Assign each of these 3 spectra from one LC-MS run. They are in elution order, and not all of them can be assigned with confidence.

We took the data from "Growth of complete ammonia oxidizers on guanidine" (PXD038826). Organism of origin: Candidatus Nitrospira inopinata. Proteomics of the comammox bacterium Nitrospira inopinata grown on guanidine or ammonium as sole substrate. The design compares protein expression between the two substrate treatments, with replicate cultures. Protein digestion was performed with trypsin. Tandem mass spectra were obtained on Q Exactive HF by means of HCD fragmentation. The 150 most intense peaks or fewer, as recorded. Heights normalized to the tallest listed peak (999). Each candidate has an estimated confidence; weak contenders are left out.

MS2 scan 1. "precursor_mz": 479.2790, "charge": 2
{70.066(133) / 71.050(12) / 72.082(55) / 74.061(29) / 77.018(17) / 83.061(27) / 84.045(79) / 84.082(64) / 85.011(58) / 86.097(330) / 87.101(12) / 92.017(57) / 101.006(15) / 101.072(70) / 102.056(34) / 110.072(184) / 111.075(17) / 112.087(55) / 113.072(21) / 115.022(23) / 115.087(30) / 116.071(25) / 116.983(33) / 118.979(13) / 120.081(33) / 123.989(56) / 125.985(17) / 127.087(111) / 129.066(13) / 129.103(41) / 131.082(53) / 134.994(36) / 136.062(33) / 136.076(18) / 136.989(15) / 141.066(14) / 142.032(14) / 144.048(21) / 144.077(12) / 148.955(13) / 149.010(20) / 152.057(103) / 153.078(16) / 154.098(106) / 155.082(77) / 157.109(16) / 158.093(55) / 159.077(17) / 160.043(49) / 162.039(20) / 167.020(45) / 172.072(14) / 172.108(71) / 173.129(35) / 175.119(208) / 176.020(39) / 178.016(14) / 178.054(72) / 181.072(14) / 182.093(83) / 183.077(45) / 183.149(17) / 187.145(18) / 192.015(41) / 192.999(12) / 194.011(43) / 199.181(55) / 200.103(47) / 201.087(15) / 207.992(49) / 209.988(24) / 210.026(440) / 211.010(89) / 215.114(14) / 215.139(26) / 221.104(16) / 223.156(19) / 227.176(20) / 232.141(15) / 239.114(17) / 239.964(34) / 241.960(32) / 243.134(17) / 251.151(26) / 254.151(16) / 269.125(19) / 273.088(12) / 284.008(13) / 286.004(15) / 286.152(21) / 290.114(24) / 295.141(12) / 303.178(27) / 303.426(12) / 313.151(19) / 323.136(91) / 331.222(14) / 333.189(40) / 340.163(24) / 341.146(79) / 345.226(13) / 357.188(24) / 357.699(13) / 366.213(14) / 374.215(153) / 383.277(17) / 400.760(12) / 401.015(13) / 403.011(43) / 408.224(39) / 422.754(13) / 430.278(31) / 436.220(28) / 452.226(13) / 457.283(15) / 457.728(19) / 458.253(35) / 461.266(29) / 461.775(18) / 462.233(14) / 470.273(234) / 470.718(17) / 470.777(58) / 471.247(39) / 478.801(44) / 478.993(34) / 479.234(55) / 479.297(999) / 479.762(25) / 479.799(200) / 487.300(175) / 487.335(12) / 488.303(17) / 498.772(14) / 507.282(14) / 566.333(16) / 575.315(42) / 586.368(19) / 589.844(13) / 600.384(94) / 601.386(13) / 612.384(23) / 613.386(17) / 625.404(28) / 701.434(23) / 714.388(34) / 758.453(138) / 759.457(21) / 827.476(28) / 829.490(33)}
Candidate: QAGTLLAQR
Confidence: firm, 99%
Elemental formula: C40H72N14O13
Calculated mass: 956.5403 Da
Error: +3.3 ppm
Backbone bonds with an ion: 8 of 8
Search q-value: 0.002
From protein: Putative Universal stress protein UspA (NITINOP_0537, A0A0S4KQA4)
Residues: 206-214
Order not shown by the fragments: none
Fragment assignments:
74.061	imm. T
84.045	imm. Q-NH3
86.097	imm. L/I
87.101	imm. L/I isotope
101.072	a1
112.087	imm. R-NH3
157.109	y1-H2O
158.093	y1-NH3
172.108	a2
175.119	y1
182.093	b2-H2O
183.077	b2-NH3
200.103	b2
239.114	b3-H2O
286.152	y2-NH3
303.178	y2
340.163	b4-H2O
341.146	b4-NH3
357.188	y3-NH3
374.215	y3
470.273	p-H2O^2
470.777	p-H2O^2 isotope
487.300	y4
488.303	y4 isotope
566.333	b6-H2O
600.384	y5
601.386	y5 isotope
701.434	y6
758.453	y7
759.457	y7 isotope
829.490	y8

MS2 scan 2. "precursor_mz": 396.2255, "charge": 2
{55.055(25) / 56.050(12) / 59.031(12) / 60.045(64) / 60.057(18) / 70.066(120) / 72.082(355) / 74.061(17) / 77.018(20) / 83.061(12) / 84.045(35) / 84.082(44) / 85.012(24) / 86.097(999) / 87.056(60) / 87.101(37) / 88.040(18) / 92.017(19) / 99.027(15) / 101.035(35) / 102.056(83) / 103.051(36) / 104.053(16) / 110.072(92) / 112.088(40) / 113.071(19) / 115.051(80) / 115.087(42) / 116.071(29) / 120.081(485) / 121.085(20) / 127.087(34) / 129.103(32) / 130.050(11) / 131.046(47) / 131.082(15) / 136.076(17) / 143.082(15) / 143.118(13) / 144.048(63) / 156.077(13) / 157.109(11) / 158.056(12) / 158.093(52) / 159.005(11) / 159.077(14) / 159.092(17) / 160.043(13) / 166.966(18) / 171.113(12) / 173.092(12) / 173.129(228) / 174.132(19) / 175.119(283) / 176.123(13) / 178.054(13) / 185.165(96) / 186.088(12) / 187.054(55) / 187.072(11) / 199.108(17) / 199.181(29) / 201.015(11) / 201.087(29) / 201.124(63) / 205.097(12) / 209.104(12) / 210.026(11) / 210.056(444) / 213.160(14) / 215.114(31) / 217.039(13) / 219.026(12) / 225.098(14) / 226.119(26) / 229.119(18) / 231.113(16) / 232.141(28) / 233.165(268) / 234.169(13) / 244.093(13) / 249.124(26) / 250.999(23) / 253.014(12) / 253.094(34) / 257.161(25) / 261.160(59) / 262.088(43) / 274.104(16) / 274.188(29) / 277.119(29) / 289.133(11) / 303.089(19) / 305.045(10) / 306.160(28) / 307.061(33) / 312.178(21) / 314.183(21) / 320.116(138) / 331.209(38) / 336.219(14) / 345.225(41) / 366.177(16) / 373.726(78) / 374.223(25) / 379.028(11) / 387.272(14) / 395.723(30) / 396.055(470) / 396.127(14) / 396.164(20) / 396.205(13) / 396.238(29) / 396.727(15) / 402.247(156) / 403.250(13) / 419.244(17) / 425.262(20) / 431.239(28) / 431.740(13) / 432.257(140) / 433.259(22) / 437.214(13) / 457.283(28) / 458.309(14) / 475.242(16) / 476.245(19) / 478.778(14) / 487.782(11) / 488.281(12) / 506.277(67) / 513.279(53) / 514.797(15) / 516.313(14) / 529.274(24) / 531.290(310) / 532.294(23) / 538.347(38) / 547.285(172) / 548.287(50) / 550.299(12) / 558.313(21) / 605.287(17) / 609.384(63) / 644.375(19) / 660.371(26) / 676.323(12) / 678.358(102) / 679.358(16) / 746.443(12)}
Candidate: LFEAVGR
Confidence: good, 95%
Elemental formula: C36H58N10O10
Calculated mass: 790.4337 Da
Error: +3.4 ppm
Backbone bonds with an ion: 6 of 6
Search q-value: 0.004
From protein: Pyrroline-5-carboxylate reductase (proC, A0A0S4KNC4)
Residues: 154-160
Order not shown by the fragments: none
Fragment assignments:
72.082	imm. V
84.045	imm. E-H2O
86.097	imm. L/I
87.101	imm. L/I isotope
102.056	imm. E
112.088	imm. R-NH3
120.081	imm. F
121.085	imm. F isotope
143.118	int AV-CO
157.109	y1-H2O
158.093	y1-NH3
171.113	int AV
173.092	int EA-CO
175.119	y1
176.123	y1 isotope
201.087	int EA
215.114	y2-NH3
232.141	y2
233.165	a2
234.169	a2 isotope
249.124	int FE-CO
261.160	b2
277.119	int FE
314.183	y3-NH3
331.209	y3
402.247	y4
403.250	y4 isotope
513.279	y5-H2O
531.290	y5
532.294	y5 isotope
678.358	y6
679.358	y6 isotope

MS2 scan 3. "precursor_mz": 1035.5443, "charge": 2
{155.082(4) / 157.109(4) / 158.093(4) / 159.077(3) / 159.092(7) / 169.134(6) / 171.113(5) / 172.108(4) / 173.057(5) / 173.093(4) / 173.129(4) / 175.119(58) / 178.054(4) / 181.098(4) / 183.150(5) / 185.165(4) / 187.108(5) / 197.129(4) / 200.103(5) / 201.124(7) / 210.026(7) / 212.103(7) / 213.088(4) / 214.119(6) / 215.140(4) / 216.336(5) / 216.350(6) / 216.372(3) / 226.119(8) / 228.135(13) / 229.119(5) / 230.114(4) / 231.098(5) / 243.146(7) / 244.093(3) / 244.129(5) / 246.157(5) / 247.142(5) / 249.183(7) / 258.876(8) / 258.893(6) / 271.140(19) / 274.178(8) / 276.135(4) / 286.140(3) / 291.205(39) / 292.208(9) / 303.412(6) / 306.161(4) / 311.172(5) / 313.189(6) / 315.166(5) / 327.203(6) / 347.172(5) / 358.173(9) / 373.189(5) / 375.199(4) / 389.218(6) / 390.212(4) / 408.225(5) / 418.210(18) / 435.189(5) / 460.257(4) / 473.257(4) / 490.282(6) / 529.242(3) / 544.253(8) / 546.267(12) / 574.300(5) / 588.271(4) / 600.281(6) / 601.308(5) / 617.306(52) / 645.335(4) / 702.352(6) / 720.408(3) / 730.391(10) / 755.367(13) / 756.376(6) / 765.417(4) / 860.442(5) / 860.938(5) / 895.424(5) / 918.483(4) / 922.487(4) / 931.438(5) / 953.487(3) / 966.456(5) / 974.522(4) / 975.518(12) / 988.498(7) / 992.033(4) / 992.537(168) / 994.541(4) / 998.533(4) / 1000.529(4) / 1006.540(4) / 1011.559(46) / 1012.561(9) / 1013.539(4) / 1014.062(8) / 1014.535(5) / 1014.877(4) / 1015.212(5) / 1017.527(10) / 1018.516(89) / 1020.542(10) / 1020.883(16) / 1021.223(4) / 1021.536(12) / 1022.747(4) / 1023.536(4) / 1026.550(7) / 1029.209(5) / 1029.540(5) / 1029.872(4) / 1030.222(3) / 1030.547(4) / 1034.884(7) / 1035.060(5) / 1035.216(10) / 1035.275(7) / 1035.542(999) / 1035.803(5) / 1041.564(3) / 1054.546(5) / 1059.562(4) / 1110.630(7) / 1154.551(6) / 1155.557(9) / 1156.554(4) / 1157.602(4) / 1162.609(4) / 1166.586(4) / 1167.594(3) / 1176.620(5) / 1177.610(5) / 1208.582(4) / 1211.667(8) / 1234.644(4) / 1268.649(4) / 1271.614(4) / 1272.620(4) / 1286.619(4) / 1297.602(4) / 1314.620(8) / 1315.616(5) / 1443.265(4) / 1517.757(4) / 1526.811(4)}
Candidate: no peptide assigned